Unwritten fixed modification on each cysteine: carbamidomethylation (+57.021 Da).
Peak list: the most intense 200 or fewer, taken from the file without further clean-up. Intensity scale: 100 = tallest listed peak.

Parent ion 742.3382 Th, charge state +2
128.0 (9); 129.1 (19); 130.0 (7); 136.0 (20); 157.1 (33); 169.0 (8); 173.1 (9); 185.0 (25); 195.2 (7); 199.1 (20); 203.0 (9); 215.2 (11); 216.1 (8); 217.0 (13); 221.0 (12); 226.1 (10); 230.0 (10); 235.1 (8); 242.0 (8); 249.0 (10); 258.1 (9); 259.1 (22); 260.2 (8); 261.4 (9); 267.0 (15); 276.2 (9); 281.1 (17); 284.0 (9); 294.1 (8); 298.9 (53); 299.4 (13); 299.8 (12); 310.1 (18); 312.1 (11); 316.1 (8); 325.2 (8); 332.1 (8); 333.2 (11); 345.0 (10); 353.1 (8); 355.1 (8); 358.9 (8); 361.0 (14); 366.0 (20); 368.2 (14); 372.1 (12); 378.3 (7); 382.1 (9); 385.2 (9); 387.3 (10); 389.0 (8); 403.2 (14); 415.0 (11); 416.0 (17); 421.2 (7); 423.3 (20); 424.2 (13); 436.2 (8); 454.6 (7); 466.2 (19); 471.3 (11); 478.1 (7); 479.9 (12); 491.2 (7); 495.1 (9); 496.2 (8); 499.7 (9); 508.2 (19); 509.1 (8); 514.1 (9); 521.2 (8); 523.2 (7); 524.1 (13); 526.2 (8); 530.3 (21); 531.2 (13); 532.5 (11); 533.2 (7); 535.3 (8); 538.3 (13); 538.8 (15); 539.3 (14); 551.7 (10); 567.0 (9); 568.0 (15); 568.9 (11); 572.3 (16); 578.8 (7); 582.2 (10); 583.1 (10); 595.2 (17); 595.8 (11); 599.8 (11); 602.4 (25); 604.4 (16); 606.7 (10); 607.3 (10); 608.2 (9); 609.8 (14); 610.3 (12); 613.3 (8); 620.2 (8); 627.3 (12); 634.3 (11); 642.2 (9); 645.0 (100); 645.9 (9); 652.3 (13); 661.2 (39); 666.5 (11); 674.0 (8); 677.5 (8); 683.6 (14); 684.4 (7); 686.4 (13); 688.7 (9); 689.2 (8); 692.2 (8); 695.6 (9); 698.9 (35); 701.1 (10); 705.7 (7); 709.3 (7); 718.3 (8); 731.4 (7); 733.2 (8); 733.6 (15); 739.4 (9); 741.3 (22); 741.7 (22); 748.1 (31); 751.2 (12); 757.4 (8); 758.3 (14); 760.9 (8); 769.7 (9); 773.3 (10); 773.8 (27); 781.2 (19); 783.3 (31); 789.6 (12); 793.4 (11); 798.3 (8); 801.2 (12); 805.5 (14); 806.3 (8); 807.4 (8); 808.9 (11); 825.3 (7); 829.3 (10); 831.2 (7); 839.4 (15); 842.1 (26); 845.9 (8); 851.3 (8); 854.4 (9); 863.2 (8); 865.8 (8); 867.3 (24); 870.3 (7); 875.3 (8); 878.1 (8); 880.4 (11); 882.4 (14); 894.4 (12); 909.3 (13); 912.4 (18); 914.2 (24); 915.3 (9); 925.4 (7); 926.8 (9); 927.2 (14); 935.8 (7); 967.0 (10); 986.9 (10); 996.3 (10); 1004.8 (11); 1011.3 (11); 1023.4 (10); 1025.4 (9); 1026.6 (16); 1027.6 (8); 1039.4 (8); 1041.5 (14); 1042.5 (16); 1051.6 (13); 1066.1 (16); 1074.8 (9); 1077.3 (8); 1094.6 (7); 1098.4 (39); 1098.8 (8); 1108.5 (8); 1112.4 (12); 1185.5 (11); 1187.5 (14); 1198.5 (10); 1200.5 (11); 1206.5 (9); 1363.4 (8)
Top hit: LANSGEEMNDYLK
Certainty: 99%
Error: -2.8 ppm
Share of listed intensity explained: 12%
Bond coverage: 7 of 12
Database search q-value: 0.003
Protein's organism: Trichodesmium erythraeum
Measured neutral mass: 1482.662 Da
Order not shown by the fragments: L1-A2, G5-E6, D10-K13
Peaks accounted for:
m/z 538.3: y4
m/z 652.3: y5
m/z 783.3: y6
m/z 912.4: y7
m/z 1098.4: y9
m/z 1185.5: y10
m/z 185.0: b2
m/z 298.9: b3
m/z 281.1: b3-H2O
m/z 368.2: b4-H2O
m/z 157.1: a2
m/z 733.2: prec-H2O^2
m/z 136.0: immonium Y

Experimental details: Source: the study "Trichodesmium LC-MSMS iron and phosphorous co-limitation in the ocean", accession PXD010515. Organism: Trichodesmium erythraeum IMS101. Conditions of this sample: strain: IMS101. The enzyme used for digestion was trypsin. Measured on Orbitrap Fusion. Fragments were measured at unit resolution, so match them within 0.5 m/z.